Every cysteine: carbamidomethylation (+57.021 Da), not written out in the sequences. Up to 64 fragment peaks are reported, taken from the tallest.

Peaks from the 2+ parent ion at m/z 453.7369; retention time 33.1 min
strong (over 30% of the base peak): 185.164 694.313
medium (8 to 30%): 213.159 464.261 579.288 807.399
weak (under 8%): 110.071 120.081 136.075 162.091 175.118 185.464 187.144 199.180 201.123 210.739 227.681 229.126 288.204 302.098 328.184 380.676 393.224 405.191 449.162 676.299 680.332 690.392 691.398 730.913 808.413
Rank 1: VLDM[Oxidation]EKR
Probability: 95%
Calculated mass: 905.4641 Da
Error: -5.3 ppm
Bond coverage: 4 of 6
Taxon: Homo sapiens
Observed mass: 905.459 Da
Stretches of unproven order: M4-K6
Annotated peaks: 175.118 y1; 579.288 y4; 694.313 y5; 807.399 y6; 213.159 b2; 328.184 b3; 676.299 y5-18; 185.164 a2

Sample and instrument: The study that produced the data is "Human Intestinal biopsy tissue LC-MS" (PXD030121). The biological material was derived from Homo sapiens. Experimental condition: material: colon biopsy tissue; clinical group: severe ulcerative colitis; treatment: none (no infliximab history). The digestion used trypsin. Spectra from Orbitrap Exploris 480, fragmentation method HCD.